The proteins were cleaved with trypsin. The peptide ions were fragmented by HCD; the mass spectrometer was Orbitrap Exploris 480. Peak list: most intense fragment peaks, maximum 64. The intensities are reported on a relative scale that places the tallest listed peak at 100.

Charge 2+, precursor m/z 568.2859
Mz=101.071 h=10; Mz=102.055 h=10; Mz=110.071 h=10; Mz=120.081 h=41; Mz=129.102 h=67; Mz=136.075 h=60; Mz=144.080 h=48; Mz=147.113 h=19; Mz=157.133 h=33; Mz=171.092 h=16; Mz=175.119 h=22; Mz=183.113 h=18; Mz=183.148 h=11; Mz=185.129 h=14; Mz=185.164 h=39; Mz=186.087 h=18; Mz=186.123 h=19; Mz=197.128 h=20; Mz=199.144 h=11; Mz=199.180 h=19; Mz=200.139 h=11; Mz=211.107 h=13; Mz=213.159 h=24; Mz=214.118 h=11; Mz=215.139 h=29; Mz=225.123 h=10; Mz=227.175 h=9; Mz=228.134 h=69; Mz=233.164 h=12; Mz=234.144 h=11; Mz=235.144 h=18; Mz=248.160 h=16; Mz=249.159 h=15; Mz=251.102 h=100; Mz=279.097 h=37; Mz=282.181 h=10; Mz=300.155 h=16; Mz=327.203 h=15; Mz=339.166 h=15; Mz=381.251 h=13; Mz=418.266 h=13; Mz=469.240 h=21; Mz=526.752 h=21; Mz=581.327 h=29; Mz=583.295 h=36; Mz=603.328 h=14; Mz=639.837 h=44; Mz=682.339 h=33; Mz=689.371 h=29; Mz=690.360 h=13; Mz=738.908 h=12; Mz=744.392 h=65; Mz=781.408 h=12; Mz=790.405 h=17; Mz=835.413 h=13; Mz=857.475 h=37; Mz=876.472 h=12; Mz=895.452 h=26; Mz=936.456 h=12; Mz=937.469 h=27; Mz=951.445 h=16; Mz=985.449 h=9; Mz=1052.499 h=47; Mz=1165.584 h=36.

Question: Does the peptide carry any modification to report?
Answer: No reportable modification.

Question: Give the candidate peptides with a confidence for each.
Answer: DYIYYGITK, probability 99%

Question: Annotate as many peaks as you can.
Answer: 147.113 (y1), 248.160 (y2), 418.266 (y4), 581.327 (y5), 744.392 (y6), 857.475 (y7), 279.097 (b2), 129.102 (y1-H2O), 251.102 (a2), 136.075 (imm(Y))
Likely co-fragmented peptide: LNVVILDFDDEKKR [z=3] - 175.119 (y1), 228.134 (b2), 327.203 (b3), 790.405 (y6), 937.469 (y7), 1052.499 (y8), 1165.584 (y9)